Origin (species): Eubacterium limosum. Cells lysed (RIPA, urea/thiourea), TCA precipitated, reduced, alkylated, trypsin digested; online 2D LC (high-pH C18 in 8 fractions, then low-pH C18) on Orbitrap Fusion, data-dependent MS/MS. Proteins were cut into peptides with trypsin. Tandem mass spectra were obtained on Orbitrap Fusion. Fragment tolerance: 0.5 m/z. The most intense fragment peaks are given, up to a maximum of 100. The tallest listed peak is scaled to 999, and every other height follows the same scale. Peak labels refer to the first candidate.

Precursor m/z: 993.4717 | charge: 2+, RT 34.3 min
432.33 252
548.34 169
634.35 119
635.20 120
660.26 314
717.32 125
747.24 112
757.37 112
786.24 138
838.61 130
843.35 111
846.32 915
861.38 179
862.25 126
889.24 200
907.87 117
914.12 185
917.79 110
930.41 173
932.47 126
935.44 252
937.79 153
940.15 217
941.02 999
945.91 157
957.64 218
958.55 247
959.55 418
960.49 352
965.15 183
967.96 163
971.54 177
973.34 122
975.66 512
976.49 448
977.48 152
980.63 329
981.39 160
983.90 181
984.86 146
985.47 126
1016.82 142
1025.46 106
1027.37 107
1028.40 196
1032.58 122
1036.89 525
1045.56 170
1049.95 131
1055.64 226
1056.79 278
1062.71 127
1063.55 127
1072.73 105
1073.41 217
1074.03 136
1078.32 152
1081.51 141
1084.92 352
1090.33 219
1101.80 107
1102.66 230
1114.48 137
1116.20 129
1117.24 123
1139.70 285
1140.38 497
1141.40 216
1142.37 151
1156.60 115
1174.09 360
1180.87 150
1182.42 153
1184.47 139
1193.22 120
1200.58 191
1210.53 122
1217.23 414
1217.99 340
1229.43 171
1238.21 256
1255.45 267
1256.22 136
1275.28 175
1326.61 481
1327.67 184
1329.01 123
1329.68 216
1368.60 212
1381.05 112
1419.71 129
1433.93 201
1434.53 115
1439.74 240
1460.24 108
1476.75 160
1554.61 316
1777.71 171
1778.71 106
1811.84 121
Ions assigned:
432.33  y4
660.26  y6
786.24  b7
846.32  y7
959.55  y8
1027.37  b9
1072.73  y9
1140.38  b10
1141.40  b10 iso1
1200.58  y10
1326.61  b11
1327.67  b11 iso1
1329.68  y11
1439.74  b12
1476.75  y12
1554.61  b13
1777.71  y15
1778.71  y15 iso1
1811.84  b16
Call: AHDEGFEQILWLDGAER - very high
Mods: none | Formula: C88H128N24O29 | Monoisotopic mass: 1984.9279 Da | Precursor error: +0.5 ppm | Explained intensity: 24% | Backbone bonds with an ion: 11 of 16 | Precursor neutral mass: 1984.929 Da